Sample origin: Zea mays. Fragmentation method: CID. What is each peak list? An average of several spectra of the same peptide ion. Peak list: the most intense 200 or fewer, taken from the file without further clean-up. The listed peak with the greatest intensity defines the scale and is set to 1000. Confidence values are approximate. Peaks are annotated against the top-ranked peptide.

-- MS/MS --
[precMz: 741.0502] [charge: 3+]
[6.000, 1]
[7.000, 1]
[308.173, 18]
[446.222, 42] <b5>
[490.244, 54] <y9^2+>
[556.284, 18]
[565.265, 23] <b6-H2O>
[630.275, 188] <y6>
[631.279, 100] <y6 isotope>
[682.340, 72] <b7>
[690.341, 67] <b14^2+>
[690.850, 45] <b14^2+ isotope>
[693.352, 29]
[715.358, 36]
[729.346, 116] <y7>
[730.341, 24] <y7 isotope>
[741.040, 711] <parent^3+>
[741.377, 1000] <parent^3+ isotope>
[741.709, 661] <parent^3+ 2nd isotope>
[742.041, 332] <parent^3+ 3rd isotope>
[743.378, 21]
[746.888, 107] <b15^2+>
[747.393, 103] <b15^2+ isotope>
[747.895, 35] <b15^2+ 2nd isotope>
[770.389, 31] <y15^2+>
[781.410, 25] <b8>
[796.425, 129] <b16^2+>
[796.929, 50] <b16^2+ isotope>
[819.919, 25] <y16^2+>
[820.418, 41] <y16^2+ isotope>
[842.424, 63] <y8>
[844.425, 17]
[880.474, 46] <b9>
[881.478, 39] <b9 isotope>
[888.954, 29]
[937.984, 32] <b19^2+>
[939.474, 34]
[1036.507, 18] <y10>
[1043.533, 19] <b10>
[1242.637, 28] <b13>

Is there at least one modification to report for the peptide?
Yes, the peptide carries deamidation on N20.

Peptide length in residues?
22 residues long.

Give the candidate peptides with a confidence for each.
1) SGSLTHVVVYAAGHLVPADN[Deamidated]GR, probability 99%